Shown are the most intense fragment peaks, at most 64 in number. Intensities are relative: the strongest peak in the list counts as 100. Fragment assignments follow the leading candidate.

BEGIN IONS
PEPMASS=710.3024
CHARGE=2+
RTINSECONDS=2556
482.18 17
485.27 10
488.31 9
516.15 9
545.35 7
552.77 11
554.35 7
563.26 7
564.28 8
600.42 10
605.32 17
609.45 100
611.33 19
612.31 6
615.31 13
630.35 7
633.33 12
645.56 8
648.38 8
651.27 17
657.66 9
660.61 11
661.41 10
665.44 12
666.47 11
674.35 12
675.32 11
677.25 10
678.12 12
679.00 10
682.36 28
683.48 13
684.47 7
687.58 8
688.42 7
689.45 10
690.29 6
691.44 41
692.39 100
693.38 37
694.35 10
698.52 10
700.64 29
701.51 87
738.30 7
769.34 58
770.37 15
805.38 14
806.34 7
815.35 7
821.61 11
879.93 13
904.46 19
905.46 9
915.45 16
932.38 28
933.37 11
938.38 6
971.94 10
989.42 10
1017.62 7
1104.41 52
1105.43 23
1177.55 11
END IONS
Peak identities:
482.18,y4
488.31,b5
552.77,y10++
609.45,y11++
611.33,y5
612.31,y5 M+1
633.33,b6-H2O
651.27,b6
682.36,y6
683.48,y6 M+1
701.51,p-H2O++
738.30,b7
769.34,y7
770.37,y7 M+1
932.38,y8
933.37,y8 M+1
938.38,b9
989.42,y9
1104.41,y10
1105.43,y10 M+1
Assignment: SDLN[+0.9840]GYSAETM[+15.9949]SK (99%)
Error: +2.2 ppm | Cleavages seen: 8 of 12 | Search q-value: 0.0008 | Organism: Magallana gigas | Precursor neutral mass: 1418.590 Da | Order taken from the database: S1-D2, T10-K13

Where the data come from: The biological source of the sample is Magallana gigas. Sample conditions: material: gill mitochondria; extract: phosphoprotein-enriched mitochondrial proteins. Proteins were cut into peptides with trypsin. Fragmentation mode: CID. MS2 resolution: low (0.5 m/z tolerance).